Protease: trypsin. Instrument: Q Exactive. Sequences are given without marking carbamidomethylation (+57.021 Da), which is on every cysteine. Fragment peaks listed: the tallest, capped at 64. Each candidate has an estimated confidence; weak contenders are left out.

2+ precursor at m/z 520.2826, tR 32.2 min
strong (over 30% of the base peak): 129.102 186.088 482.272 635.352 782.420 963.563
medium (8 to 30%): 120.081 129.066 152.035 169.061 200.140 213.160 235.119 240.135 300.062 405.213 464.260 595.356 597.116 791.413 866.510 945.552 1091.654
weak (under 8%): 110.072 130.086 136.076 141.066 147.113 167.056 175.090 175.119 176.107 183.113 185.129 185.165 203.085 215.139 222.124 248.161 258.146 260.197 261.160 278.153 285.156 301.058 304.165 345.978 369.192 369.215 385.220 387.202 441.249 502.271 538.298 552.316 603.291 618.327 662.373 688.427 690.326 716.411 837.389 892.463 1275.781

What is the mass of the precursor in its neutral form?
The calculation (m/z − 1.00728) × 2 returns 1038.551 Da.

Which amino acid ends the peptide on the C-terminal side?
R, that is, arginine.

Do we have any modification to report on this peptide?
No, none.

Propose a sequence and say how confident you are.
EKFPYTVR (95%)

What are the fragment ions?
120.081 = Imm-F, 136.076 = Imm-Y, 175.119 = y1, 240.135 = b2-H2O, 258.146 = b2, 387.202 = b3-H2O, 405.213 = b3, 502.271 = b4, 538.298 = y4, 618.327 = y5-NH3, 635.352 = y5, 782.420 = y6
Probably mixed in: GQVLAKPGTILPHTK, charge 3, m/z 520.65; its peaks: 147.113 = y1, 186.088 = b2, 248.161 = y2, 285.156 = b3, 385.220 = y3, 482.272 = y4, 595.356 = y5, 866.510 = y8, 963.563 = y9, 1091.654 = y10, 1275.781 = y12